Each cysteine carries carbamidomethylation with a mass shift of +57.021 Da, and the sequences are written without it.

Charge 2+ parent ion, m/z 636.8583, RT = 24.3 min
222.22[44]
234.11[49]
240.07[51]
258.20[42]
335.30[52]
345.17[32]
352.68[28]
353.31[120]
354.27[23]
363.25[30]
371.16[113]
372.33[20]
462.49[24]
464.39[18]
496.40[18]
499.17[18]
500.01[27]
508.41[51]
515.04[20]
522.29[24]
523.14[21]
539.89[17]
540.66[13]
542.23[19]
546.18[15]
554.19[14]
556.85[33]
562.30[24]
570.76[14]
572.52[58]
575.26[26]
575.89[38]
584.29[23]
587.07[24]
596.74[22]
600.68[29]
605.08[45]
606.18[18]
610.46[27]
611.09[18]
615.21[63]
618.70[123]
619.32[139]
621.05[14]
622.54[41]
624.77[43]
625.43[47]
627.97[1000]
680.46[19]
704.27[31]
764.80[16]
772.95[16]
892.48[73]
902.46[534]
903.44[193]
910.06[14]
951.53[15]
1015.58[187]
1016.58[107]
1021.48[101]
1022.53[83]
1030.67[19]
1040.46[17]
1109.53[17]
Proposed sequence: EKLPTELVESK
Posterior probability: 99%
Molecular formula: C56H97N13O20
Share of listed intensity explained: 65%
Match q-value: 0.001
Source protein: Thimet oligopeptidase A, putative (Tb07.8P12.250, Q57U35)
Protein positions: 529-539
Organism: Trypanosoma brucei
Measured neutral mass: 1271.702 Da
Order not fixed by the main ion series: P4-T5, L7-V8, S10-K11
Labelled peaks: y2+ 234.11, b2-H2O+ 240.07, b2+ 258.20, y3-H2O+ 345.17, y6++ 352.68, y3+ 363.25, b3+ 371.16, b3+ M+1 372.33, y9++ 508.41, y10++ 572.52, y5+ 575.26, precursor-H2O++ 627.97, y6+ 704.27, b8-H2O+ 892.48, y8+ 902.46, y8+ M+1 903.44, y9+ 1015.58, y9+ M+1 1016.58, b9-H2O+ 1021.48

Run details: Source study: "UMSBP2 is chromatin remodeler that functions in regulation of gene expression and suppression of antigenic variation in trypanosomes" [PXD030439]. The origin of the sample is Trypanosoma brucei. Cell lysate passed over TbUMSBP2 affinity column; high-salt eluates separated by SDS-PAGE, bands excised and trypsin-digested; peptides analysed by LC-MS/MS on LTQ Orbitrap. The protein sample was treated with trypsin for digestion. Instrument and fragmentation method: LTQ Orbitrap, CID. Fragment m/z values are accurate only to about 0.5.